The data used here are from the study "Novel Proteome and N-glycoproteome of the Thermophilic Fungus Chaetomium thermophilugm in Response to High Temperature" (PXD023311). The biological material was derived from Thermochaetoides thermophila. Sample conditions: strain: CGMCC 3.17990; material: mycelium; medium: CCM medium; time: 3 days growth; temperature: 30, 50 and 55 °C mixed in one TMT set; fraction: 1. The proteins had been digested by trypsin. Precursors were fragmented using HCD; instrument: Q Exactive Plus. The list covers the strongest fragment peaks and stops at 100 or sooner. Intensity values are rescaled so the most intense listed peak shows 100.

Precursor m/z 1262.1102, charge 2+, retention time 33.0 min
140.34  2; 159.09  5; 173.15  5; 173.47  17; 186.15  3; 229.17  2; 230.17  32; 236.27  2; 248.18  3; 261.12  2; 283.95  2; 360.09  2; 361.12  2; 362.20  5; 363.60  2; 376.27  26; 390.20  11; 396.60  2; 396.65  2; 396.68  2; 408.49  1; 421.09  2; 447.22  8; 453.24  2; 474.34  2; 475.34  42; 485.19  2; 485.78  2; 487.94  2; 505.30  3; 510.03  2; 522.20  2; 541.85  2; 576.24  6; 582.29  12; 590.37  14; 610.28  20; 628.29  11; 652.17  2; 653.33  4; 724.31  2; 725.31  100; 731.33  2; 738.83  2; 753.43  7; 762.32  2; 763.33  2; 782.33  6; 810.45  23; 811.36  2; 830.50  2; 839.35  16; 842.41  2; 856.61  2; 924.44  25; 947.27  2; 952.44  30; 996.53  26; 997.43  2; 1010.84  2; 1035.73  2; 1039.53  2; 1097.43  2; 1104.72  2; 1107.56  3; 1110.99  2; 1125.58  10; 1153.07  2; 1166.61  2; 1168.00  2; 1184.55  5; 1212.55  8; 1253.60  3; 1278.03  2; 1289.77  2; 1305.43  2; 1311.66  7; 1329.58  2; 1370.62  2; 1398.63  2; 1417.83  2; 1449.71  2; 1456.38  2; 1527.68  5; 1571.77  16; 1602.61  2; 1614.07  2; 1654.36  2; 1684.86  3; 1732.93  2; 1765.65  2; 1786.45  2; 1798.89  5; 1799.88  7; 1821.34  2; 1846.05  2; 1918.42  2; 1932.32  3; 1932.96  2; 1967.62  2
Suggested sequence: (tmt)-C(cam)GYN(deam)GGLPYWEWGYDVK(tmt) (high, 99%)
Elemental formula: C113[13C]8H165N23[15N]2O32S
Error: +3.0 ppm
Explained intensity: 77%
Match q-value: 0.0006
Source protein: Tyrosinase copper-binding domain-containing protein (CTHT_0018720, G0S2W4)
Location: 141-157
Ions assigned:
m/z 159.09: Imm-W
m/z 230.17: whole tag
m/z 261.12: int PY
m/z 362.20: a1
m/z 376.27: y1
m/z 390.20: b1
m/z 447.22: b2
m/z 475.34: y2
m/z 522.20: int WGYD
m/z 576.24: int PYWE
m/z 582.29: a3
m/z 590.37: y3
m/z 610.28: b3
m/z 725.31: b4
m/z 753.43: y4
m/z 762.32: int PYWEW
m/z 782.33: b5
m/z 810.45: y5
m/z 839.35: b6
m/z 924.44: a7
m/z 952.44: b7
m/z 996.53: y6
m/z 1107.56: y7-H2O
m/z 1125.58: y7
m/z 1184.55: a9
m/z 1212.55: b9
m/z 1253.60: precursor-NH3^2+
m/z 1311.66: y8
m/z 1398.63: b10
m/z 1527.68: b11
m/z 1571.77: y10
m/z 1684.86: y11
m/z 1798.89: y13
m/z 1799.88: y13 isotope